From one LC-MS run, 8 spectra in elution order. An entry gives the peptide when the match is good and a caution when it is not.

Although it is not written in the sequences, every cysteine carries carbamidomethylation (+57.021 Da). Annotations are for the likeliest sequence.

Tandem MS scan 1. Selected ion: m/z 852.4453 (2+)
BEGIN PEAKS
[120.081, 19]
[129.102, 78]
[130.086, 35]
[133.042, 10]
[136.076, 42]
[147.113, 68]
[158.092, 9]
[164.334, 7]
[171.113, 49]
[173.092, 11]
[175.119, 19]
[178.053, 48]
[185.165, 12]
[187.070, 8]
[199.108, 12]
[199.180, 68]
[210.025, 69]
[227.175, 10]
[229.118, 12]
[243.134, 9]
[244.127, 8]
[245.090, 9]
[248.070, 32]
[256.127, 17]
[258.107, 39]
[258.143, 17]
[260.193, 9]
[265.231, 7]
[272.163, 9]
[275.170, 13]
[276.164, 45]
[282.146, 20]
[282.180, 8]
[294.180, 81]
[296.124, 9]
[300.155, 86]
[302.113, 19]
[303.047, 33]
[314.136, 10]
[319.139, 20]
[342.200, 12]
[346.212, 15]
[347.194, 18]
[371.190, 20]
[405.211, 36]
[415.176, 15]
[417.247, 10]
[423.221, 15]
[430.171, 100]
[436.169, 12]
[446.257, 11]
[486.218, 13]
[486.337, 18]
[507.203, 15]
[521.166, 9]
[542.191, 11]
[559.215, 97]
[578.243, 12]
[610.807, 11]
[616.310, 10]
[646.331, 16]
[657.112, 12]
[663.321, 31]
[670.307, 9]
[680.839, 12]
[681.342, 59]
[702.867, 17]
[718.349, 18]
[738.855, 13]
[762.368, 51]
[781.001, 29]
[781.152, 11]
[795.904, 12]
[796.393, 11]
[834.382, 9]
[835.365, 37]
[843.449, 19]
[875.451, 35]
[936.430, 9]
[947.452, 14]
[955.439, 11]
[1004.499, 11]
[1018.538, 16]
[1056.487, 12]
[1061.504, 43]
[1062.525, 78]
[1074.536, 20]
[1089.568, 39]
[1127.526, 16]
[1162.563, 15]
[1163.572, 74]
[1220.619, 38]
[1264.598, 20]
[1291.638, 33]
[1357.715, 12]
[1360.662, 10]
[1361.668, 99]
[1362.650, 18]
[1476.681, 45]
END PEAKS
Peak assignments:
m/z 147.113: y1
m/z 347.194: y3
m/z 446.257: y4
m/z 1018.538: y9
m/z 1089.568: y10
m/z 1220.619: y11
m/z 610.807: y11²⁺
m/z 1291.638: y12
m/z 646.331: y12²⁺
m/z 702.867: y13²⁺
m/z 795.904: y15²⁺
m/z 171.113: b2
m/z 300.155: b3
m/z 1357.715: b13
m/z 129.102: y1-H2O
m/z 130.086: y1-NH3
m/z 258.143: y2-H2O
m/z 282.146: b3-H2O
m/z 1127.526: b11-H2O
m/z 272.163: a3
m/z 843.449: p-H2O²⁺
m/z 371.190: internal GELA
First choice: LGELAMADKESIVAEK [near certain]
Explained intensity: 25%
Neutral mass: 1702.876 Da
Stretches of unproven order: D8-I12, A14-E15

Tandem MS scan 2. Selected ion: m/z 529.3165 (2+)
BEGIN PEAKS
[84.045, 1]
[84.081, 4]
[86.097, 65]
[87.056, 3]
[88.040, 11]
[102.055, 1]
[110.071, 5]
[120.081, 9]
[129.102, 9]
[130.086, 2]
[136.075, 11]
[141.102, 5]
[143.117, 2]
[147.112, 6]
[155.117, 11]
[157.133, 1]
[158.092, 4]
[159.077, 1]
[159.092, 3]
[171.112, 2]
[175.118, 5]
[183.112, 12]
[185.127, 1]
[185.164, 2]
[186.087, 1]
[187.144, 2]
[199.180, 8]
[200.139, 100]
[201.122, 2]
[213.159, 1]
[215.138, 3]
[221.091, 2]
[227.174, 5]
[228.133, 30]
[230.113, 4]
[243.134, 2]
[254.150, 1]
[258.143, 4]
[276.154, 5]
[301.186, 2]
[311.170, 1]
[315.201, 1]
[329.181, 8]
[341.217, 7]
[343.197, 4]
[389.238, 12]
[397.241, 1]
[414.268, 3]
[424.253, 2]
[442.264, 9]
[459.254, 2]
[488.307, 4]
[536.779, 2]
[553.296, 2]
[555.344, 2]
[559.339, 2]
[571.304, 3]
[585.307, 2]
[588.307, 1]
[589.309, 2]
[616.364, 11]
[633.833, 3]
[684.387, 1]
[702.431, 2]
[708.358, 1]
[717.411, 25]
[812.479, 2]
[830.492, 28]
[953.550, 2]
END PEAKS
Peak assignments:
m/z 147.112: y1
m/z 276.154: y2
m/z 389.238: y3
m/z 488.307: y4
m/z 559.339: y5
m/z 616.364: y6
m/z 717.411: y7
m/z 830.492: y8
m/z 228.133: b2
m/z 341.217: b3
m/z 442.264: b4
m/z 129.102: y1-H2O
m/z 130.086: y1-NH3
m/z 258.143: y2-H2O
m/z 812.479: y8-H2O
m/z 424.253: b4-H2O
m/z 553.296: b6-NH3
m/z 87.056: a1
m/z 200.139: a2
m/z 414.268: a4
m/z 143.117: internal AV-CO
m/z 159.077: internal TG
m/z 171.112: internal AV
m/z 185.164: internal VL-CO
m/z 187.144: internal IT-CO
m/z 199.180: internal II-CO
m/z 213.159: internal VL
m/z 215.138: internal IT
m/z 227.174: internal II
m/z 230.113: internal TGA
m/z 243.134: internal LE
m/z 329.181: internal TGAV
m/z 343.197: internal ITGA
m/z 84.045: E-H2O immonium
m/z 84.081: K-NH3 immonium
m/z 86.097: L/I immonium
m/z 102.055: E immonium
First choice: NIITGAVLEK [near certain]
Explained intensity: 77%
Neutral mass: 1056.618 Da
Stretches of unproven order: N1-I2

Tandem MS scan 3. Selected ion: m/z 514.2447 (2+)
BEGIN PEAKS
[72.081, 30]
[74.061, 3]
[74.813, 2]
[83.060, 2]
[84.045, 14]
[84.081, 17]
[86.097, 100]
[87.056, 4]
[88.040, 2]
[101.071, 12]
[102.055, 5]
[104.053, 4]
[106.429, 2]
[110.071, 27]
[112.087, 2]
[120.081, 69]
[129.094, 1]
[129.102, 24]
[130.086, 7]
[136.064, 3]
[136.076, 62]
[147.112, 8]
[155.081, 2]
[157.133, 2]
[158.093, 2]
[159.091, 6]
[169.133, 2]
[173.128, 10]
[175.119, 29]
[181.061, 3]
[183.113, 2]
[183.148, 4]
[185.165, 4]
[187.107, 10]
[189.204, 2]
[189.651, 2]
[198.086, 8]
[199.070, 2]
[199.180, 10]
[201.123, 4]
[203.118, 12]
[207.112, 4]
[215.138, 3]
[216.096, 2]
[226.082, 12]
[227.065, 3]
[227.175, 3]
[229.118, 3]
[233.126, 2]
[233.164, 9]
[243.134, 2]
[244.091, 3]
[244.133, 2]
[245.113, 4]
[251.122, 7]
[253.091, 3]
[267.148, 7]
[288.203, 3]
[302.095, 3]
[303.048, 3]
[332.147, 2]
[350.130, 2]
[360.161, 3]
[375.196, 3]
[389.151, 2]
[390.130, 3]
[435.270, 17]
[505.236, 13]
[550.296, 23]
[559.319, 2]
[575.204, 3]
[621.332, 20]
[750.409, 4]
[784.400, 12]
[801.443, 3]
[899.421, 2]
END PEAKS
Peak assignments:
m/z 175.119: y1
m/z 288.203: y2
m/z 435.270: y3
m/z 550.296: y4
m/z 621.332: y5
m/z 784.400: y6
m/z 899.421: y7
m/z 244.091: b2
m/z 158.093: y1-NH3
m/z 226.082: b2-H2O
m/z 227.065: b2-NH3
m/z 390.130: b3-NH3
m/z 575.204: b5-H2O
m/z 101.071: a1
m/z 216.096: a2
m/z 505.236: p-H2O²⁺
m/z 350.130: internal DYA
m/z 84.045: Q-NH3 immonium
m/z 86.097: L/I immonium
m/z 88.040: D immonium
m/z 112.087: R-NH3 immonium
m/z 120.081: F immonium
m/z 136.076: Y immonium
First choice: QDYADFLR [near certain]
Explained intensity: 58%
Neutral mass: 1026.475 Da
Stretches of unproven order: none

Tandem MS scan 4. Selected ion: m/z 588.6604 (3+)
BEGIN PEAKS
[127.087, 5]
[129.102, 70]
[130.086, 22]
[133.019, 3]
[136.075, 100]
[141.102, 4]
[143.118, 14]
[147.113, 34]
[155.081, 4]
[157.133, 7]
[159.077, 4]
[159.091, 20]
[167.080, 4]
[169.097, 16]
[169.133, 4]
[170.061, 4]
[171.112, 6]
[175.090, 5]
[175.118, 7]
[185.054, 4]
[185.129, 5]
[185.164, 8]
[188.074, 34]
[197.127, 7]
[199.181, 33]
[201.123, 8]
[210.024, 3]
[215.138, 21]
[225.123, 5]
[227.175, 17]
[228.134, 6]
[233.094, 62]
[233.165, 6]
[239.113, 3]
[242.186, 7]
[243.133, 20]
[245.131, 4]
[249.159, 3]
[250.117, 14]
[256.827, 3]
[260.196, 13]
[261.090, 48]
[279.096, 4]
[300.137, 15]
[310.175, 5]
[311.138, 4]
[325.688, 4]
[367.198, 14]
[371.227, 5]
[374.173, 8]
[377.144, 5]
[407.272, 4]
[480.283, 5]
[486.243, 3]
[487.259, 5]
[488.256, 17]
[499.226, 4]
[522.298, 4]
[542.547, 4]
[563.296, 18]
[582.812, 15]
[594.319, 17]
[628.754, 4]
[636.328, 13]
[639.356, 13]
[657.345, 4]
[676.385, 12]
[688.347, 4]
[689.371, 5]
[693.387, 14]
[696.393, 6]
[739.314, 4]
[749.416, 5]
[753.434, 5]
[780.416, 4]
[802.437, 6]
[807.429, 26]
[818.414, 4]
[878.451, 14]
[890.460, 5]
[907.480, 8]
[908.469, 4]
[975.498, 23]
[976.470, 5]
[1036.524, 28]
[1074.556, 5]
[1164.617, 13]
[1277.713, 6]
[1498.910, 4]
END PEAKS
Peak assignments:
m/z 147.113: y1
m/z 310.175: y2
m/z 367.198: y3
m/z 480.283: y4
m/z 594.319: y5
m/z 693.387: y6
m/z 907.480: y8
m/z 1036.524: y9
m/z 1164.617: y10
m/z 582.812: y10²⁺
m/z 1277.713: y11
m/z 639.356: y11²⁺
m/z 261.090: b2
m/z 374.173: b3
m/z 487.259: b4
m/z 129.102: y1-H2O
m/z 130.086: y1-NH3
m/z 890.460: y8-NH3
m/z 233.094: a2
m/z 371.227: internal LKE
m/z 136.075: Y immonium
First choice: MEIILKEDVVNLGYK [near certain]
Explained intensity: 46%
Neutral mass: 1762.959 Da
Stretches of unproven order: M1-E2, D8-V9

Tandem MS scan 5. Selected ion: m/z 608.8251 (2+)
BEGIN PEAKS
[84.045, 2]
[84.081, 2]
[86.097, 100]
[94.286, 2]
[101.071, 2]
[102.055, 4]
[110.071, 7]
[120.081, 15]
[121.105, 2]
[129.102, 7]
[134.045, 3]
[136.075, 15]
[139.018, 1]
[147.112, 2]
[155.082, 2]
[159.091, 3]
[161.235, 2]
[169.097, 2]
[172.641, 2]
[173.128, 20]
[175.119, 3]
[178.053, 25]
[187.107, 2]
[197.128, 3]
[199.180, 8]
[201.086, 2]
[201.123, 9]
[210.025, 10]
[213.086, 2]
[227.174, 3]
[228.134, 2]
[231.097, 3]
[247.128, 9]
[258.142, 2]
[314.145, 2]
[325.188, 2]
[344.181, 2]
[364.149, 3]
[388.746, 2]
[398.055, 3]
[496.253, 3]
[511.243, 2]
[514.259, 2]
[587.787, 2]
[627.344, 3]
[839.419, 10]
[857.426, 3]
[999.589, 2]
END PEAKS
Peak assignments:
m/z 134.045: y1
m/z 247.128: y2
m/z 201.123: b2
m/z 258.142: b3
m/z 514.259: b6
m/z 627.344: b7
m/z 857.426: b9
m/z 496.253: b6-H2O
m/z 839.419: b9-H2O
m/z 173.128: a2
m/z 199.180: internal II-CO
m/z 213.086: internal TE-H2O
m/z 227.174: internal II
m/z 228.134: internal VGA
m/z 231.097: internal TE
m/z 314.145: internal GAGQ
m/z 344.181: internal ITE
m/z 84.045: E-H2O immonium
m/z 86.097: L/I immonium
m/z 101.071: Q immonium
m/z 102.055: E immonium
First choice: TVGAGQITEIID [toss-up]; alternatively TVGAGQITELLD [toss-up]
The I/L forms fit the peaks equally well.
Neutral mass: 1215.636 Da

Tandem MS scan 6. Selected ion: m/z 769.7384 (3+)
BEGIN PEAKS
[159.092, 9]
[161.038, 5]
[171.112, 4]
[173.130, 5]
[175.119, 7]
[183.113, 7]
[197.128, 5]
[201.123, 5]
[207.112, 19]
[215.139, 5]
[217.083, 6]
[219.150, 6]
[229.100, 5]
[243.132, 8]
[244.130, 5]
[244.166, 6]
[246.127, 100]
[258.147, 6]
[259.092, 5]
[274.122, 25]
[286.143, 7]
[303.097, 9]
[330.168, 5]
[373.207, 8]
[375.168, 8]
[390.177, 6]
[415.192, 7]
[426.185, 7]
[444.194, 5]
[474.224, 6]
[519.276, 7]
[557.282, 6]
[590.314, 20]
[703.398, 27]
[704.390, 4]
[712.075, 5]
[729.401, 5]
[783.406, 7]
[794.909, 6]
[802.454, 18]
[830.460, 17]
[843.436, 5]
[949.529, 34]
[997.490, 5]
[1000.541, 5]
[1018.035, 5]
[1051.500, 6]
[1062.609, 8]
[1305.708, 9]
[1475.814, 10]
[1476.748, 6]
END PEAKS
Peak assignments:
m/z 519.276: y4
m/z 590.314: y5
m/z 703.398: y6
m/z 802.454: y7
m/z 949.529: y8
m/z 1062.609: y9
m/z 1305.708: y11
m/z 1475.814: y13
m/z 274.122: b2
m/z 375.168: b3
m/z 258.147: y2-H2O
m/z 729.401: y13-H2O²⁺
m/z 444.194: b4-H2O
m/z 557.282: b5-H2O
m/z 246.127: a2
m/z 171.112: internal GL
m/z 173.130: internal SI-CO
m/z 183.113: internal SI-H2O
m/z 197.128: internal IT-H2O
m/z 201.123: internal SI
m/z 215.139: internal IT
m/z 243.132: internal IE
m/z 244.130: internal DK
m/z 330.168: internal SIE
First choice: CITSIEQGLDQIFVLADKEK [near certain]
Explained intensity: 64%
Neutral mass: 2306.193 Da
Stretches of unproven order: C1-I2, S4-Q7, G8-L9, D10-Q11, D17-K20

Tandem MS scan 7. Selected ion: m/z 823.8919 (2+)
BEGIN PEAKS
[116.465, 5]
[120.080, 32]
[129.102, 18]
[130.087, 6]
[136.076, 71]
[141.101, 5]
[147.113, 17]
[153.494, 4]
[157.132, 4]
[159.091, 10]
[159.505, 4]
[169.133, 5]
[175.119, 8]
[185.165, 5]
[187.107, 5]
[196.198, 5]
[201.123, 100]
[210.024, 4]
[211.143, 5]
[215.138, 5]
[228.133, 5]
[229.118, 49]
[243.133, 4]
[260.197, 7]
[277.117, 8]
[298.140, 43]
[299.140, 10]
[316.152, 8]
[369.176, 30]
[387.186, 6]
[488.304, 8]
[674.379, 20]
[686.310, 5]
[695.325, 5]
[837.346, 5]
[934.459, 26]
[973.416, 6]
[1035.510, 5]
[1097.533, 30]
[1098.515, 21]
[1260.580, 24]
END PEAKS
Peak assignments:
m/z 147.113: y1
m/z 260.197: y2
m/z 488.304: y4
m/z 674.379: y5
m/z 934.459: y7
m/z 1097.533: y8
m/z 1260.580: y9
m/z 229.118: b2
m/z 316.152: b3
m/z 387.186: b4
m/z 973.416: b8
m/z 129.102: y1-H2O
m/z 130.087: y1-NH3
m/z 298.140: b3-H2O
m/z 369.176: b4-H2O
m/z 201.123: a2
m/z 136.076: Y immonium
m/z 159.091: W immonium
First choice: DLSAYYMEWEVLK [near certain]
Explained intensity: 75%
Neutral mass: 1645.769 Da
Stretches of unproven order: D1-L2, M7-E8, E10-V11

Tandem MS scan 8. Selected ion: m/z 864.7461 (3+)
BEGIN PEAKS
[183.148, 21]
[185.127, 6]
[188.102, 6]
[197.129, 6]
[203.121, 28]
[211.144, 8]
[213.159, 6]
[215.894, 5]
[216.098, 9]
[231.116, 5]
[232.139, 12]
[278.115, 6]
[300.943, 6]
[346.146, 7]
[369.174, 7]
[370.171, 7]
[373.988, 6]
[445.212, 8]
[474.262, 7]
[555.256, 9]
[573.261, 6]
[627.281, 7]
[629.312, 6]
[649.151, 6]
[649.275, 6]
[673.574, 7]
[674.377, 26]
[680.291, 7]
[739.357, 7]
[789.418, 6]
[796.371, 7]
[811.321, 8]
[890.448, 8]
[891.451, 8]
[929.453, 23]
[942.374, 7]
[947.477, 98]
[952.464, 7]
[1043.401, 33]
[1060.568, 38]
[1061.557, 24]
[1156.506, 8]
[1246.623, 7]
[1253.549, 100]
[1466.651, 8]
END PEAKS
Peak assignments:
m/z 680.291: y5
m/z 811.321: y6
m/z 942.374: y7
m/z 1043.401: y8
m/z 1156.506: y9
m/z 1253.549: y10
m/z 627.281: y10²⁺
m/z 1466.651: y13
m/z 216.098: b2
m/z 370.171: b4-H2O
m/z 188.102: a2
m/z 369.174: internal PAAE
m/z 555.256: internal PAAEW
First choice: NTTAPAAEWIAGGVPITMMMNMER [very likely]
Explained intensity: 34%
Neutral mass: 2591.216 Da
Stretches of unproven order: N1-T2, T3-A11, G12-V14, M20-R24

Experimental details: Conditions of this sample: organism: human gut metagenome; material: feces; clinical group: healthy; extract: protein fraction from sequential DNA/RNA/protein extraction, in-gel tryptic digest. The digestion used trypsin. The peptides were measured on Q Exactive HF.